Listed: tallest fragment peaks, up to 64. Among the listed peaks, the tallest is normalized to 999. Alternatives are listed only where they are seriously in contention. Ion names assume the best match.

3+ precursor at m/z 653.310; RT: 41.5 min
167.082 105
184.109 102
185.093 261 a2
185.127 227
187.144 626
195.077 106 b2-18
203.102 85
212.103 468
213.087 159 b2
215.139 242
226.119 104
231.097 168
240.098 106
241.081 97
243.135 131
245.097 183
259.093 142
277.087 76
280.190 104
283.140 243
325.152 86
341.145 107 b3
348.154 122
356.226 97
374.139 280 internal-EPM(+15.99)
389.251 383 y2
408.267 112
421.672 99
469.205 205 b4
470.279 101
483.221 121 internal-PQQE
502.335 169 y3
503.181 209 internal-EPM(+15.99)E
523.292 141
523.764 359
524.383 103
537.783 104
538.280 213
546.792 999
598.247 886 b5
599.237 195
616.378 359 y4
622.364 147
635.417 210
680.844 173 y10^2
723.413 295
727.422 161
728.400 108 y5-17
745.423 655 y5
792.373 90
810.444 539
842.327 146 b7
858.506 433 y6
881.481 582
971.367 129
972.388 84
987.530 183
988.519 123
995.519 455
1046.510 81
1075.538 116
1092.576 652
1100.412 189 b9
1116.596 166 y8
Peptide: DPQQEPM(+15.99)EEIENLK(+114.04)K (confidence 90%); alternatively DPQQEPM(+15.99)EEIENLKK(+114.04) (confidence 10%)
Same sequence; the site is what is uncertain.
Formula: C81H132N22O32S
Calculated monoisotopic mass: 1956.9099 Da
Matched intensity: 34%
Cleavages seen: 10 of 14
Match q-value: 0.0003
Organism: Homo sapiens
Residues the ladder does not order: D1-P2, P6-M7, K14-K15

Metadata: Organism of origin: Homo sapiens. SILAC HAP1 lysates (RIPA, 500 mM NaCl, sonication) pooled 1:1:1, acetone precipitated, trypsin digested; diGly antibody or TiO2 enrichment, SCX fractionation, StageTips; nanoLC C18 55 cm, DDA top15 HCD on Orbitrap. Experimental condition: strain: HAP1; material: cells; dose: 5 µM; time: 4 hours; extract: diGly (ubiquitin remnant) peptide enrichment. The protease used was trypsin. MS instrument: Q Exactive Plus | fragmentation: HCD.